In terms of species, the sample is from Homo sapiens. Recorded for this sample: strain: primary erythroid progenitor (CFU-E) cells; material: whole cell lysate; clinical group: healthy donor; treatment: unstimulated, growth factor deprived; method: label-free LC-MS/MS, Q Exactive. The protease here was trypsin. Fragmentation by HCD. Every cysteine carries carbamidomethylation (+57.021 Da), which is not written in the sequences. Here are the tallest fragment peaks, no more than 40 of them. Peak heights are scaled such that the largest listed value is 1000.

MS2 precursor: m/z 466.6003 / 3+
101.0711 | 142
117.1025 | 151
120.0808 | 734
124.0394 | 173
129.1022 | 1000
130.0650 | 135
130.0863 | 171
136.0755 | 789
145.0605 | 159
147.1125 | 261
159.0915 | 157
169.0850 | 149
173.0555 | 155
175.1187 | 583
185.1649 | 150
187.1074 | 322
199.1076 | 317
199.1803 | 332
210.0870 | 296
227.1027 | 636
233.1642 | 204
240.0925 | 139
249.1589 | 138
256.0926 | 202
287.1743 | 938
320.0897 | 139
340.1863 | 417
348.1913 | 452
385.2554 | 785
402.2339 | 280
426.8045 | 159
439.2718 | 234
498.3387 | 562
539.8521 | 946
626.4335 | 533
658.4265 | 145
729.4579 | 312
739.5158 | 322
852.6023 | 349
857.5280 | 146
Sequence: DGM[Oxidation]PELLKLPLR, 99%
Elemental formula: C62H108N16O18S
Precursor error: +3.0 ppm
Neutral mass: 1396.779 Da
Residues whose order the peaks leave open: D1-G2, P4-E5, P10-L11
Ions assigned:
y9++: 539.85
y3+: 385.26
y1+: 175.12
y4+: 498.34
y5+: 626.43
internal-PEL: 340.19
y7+: 852.60
y6+: 739.52
b3-CH4SO+: 256.09
y7++: 426.80
a2+: 145.06
b2+: 173.06
b3+: 320.09